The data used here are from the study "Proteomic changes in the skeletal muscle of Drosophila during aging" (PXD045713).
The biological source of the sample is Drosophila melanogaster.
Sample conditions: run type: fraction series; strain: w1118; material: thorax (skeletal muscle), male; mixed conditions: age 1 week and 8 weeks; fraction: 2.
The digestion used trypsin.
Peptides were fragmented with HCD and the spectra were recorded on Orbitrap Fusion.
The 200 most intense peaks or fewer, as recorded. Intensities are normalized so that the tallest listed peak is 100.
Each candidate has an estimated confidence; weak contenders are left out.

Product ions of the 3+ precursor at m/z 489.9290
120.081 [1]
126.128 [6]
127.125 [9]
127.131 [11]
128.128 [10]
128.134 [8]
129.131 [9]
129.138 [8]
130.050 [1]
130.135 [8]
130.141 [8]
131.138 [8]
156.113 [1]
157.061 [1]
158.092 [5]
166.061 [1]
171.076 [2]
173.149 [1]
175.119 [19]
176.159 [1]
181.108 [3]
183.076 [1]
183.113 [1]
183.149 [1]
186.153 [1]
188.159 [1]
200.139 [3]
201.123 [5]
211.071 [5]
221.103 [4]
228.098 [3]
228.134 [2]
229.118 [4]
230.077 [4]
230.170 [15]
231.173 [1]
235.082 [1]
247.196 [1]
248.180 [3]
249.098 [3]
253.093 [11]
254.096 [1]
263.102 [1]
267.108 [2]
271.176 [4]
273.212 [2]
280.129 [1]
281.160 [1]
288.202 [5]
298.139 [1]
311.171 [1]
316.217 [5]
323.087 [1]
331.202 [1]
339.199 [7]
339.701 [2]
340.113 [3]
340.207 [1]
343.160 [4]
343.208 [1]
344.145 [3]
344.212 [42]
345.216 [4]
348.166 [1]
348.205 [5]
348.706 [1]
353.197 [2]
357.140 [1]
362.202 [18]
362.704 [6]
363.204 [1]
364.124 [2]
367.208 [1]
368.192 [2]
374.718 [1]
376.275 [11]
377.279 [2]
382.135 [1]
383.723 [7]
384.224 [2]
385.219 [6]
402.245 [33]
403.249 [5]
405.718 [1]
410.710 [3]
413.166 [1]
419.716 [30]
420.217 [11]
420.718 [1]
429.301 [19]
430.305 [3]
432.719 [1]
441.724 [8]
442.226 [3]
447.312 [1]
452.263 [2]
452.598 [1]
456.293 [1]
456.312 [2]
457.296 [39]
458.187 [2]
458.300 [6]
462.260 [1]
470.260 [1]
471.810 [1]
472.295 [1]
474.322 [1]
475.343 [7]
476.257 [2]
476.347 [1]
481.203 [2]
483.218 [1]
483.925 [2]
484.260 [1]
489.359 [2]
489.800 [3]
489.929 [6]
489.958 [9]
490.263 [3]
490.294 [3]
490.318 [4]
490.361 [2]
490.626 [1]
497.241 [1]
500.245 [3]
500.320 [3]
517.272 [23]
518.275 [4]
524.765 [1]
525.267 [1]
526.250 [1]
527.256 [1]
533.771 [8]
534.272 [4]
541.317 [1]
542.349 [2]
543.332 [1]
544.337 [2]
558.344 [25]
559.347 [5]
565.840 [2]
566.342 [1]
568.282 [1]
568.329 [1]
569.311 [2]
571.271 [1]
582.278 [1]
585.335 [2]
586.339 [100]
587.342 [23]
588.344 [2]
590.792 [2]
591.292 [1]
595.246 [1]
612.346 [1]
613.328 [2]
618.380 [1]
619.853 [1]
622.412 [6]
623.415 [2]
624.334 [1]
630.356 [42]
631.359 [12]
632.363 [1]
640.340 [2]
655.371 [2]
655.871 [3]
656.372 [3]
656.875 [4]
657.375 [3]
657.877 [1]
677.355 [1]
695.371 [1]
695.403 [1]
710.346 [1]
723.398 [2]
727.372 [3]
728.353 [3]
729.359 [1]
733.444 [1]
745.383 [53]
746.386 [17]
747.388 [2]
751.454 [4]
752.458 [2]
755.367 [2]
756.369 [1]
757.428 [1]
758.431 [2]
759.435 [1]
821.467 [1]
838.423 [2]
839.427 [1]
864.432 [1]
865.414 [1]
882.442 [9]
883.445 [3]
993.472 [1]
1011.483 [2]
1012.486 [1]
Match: (+229.16)-NLEHDLDNLR (99%)
PTMs: a TMT 6/10/11-plex tag on the N-terminus
Formula: C59[13C]4H103N18[15N]O21
Error: -2.0 ppm
Explained intensity: 80%
Bonds covered: 9 of 9
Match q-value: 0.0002
Observed mass: 1466.765 Da
Order taken from the database: none
Matched peaks:
- b3, 586.34
- y6, 745.38
- y5, 630.36
- b1, 344.21
- b2, 457.30
- y3, 402.25
- b5²⁺, 419.72
- a3, 558.34
- b3 13C, 587.34
- y4, 517.27
- a2, 429.30
- y1, 175.12
- b4²⁺, 362.20
- y6 13C, 746.39
- tag ion, 230.17
- y5 13C, 631.36
- tag reporter, 127.13
- b5²⁺ 13C, 420.22
- int(HD), 253.09
- tag reporter, 128.13
- tag reporter, 129.13
- tag reporter, 127.13
- y7, 882.44
- tag reporter, 128.13
- tag reporter, 130.14
- tag reporter, 129.14
- tag reporter, 131.14
- y7²⁺, 441.72
- tag reporter, 130.14
- b7²⁺, 533.77
- b2 13C, 458.30
- tag reporter, 126.13
- b4²⁺ 13C, 362.70
- y3-NH3, 385.22
- p³⁺, 489.93
- a1, 316.22
- a3 13C, 559.35
- int(DL-CO), 201.12
- y2, 288.20
- y3 13C, 403.25
- y1-NH3, 158.09
- y2-NH3, 271.18
- y4 13C, 518.28
- b1 13C, 345.22
- int(LDN), 343.16
- int(DL), 229.12
- b7²⁺ 13C, 534.27
- int(DN), 230.08
- y7 13C, 883.45
- int(NL-CO), 200.14
- y6-H2O, 727.37
- y7²⁺ 13C, 442.23
- a2 13C, 430.31
- b5-H2O²⁺, 410.71
- y4-NH3, 500.25
- p³⁺ 13C, 490.26
- y6-NH3, 728.35
- int(DLD), 344.15
- int(EH-H2O), 249.10
- b5, 838.42
- y6 13C2, 747.39
- int(EH), 267.11
- int(NL), 228.13
- int(DLDN), 458.19
- b4-H2O²⁺, 353.20
- b3 13C2, 588.34
- b8²⁺, 590.79
- b4, 723.40
- y8, 1011.48
- y5-NH3, 613.33
- b6²⁺, 476.26
- b3-NH3, 569.31
- int(HDLD), 481.20
- int(EHD-H2O), 364.12
- p-H2O³⁺, 483.93
- y5 13C2, 632.36
- b3-H2O, 568.33
- b7-H2O²⁺, 524.77
- p-H2O³⁺ 13C, 484.26
- y8-H2O, 993.47
- b5²⁺ 13C2, 420.72
- y7-H2O²⁺, 432.72
- b8²⁺ 13C, 591.29
- tag ion 13C, 231.17
- a4, 695.40
- int(EHD), 382.14
- b5 13C, 839.43
- y8 13C, 1012.49
- b8-NH3²⁺, 582.28
- b7-H2O²⁺ 13C, 525.27
- y6-NH3 13C, 729.36
- y7-H2O, 864.43
- b4²⁺ 13C2, 363.20
- y8-H2O²⁺, 497.24
- int(HD) 13C, 254.10
- y5-H2O, 612.35
- y7-NH3, 865.41